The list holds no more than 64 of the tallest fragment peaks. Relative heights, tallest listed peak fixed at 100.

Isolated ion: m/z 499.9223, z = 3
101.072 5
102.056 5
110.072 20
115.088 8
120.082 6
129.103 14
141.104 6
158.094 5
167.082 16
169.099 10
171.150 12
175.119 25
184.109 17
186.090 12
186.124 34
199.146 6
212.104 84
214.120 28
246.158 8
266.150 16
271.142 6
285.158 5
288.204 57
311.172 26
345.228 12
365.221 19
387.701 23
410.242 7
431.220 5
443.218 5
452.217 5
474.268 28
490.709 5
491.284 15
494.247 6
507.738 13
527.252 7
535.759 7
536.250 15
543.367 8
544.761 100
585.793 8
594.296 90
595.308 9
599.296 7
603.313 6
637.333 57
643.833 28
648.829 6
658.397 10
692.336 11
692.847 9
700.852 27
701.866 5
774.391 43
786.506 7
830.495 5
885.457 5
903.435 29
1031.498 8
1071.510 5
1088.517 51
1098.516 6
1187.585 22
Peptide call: PNVVGQEHYEVAR [99%]
Modifications: none
Chemical formula: C65H100N20O21
Error: +5.3 ppm
Explained intensity: 76%
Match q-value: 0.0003
Protein: ATP synthase subunit beta (atpD, A0A1M6HP77)
Observed mass: 1496.745 Da
Order taken from the database: none
Matched peaks:
175.119 → y1
246.158 → y2
345.228 → y3
474.268 → y4
637.333 → y5
774.391 → y6
387.701 → y6^2
903.435 → y7
452.217 → y7^2
1031.498 → y8
1088.517 → y9
544.761 → y9^2
1187.585 → y10
594.296 → y10^2
643.833 → y11^2
700.852 → y12^2
212.104 → b2
311.172 → b3
410.242 → b4
431.220 → b8^2
158.094 → y1-NH3
443.218 → y7-H2O^2
507.738 → y8-NH3^2
535.759 → y9-H2O^2
536.250 → y9-NH3^2
692.336 → y12-NH3^2
184.109 → a2
494.247 → p-NH3^3
171.150 → internal VV-CO
186.090 → internal GQ
186.124 → internal NV-CO
199.146 → internal VV
214.120 → internal NV
285.158 → internal VGQ
101.072 → imm(Q)
102.056 → imm(E)
110.072 → imm(H)

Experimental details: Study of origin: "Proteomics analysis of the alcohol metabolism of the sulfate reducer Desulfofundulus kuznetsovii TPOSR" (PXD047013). Source organism: Desulfofundulus sp. TPOSR. Conditions of this sample: strain: TPOSR (DSM 110707); genome: GCF_011393055.1; material: cells; treatment: lactate (20 mM) as electron donor; time: mid-exponential phase. The protease here was trypsin. The spectra come from Orbitrap Exploris 480, and fragmentation was by HCD.